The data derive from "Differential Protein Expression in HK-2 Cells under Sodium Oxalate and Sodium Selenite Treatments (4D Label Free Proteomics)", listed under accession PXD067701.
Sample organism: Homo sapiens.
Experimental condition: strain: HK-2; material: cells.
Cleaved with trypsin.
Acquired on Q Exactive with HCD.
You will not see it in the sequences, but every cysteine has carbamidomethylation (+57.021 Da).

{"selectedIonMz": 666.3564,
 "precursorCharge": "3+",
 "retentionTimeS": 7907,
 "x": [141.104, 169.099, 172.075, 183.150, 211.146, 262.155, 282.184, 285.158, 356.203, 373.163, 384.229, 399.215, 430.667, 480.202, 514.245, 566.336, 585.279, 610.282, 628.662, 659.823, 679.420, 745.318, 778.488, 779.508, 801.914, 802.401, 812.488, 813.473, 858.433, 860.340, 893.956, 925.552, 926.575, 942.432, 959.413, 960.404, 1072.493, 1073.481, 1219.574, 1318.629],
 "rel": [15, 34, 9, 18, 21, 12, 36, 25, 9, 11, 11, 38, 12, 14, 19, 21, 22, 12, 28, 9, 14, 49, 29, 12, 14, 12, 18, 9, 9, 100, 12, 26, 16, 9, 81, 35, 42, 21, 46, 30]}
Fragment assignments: int PA-CO 141.104 | int PA 169.099 | int NG 172.075 | a2 183.150 | b2 211.146 | y2 262.155 | b3 282.184 | int ING 285.158 | y6²⁺ 373.163 | int NGIV 384.229 | y3 399.215 | y7²⁺ 430.667 | y8²⁺ 480.202 | y4 514.245 | b6 566.336 | y5 585.279 | y10²⁺ 610.282 | y17³⁺ 628.662 | y11²⁺ 659.823 | b7 679.420 | y6 745.318 | b8 778.488 | y15²⁺ 858.433 | y7 860.340 | y16²⁺ 893.956 | b9 925.552 | y8 959.413 | y9 1072.493 | y10 1219.574 | y11 1318.629
Best hit: LPAINGIVFLVDCADHSR
How sure: 0.99
Could also be: none
Molecular formula: C88H141N25O26S | Calculated monoisotopic mass: 1996.0200 Da | Cleavages seen: 14 of 17 | From protein: Small COPII coat GTPase SAR1A (SAR1A, Q9NR31) | Location: 90-107 | Species: Homo sapiens | Termini: one end was not made by the enzyme | Stretches of unproven order: I4-G6, S17-R18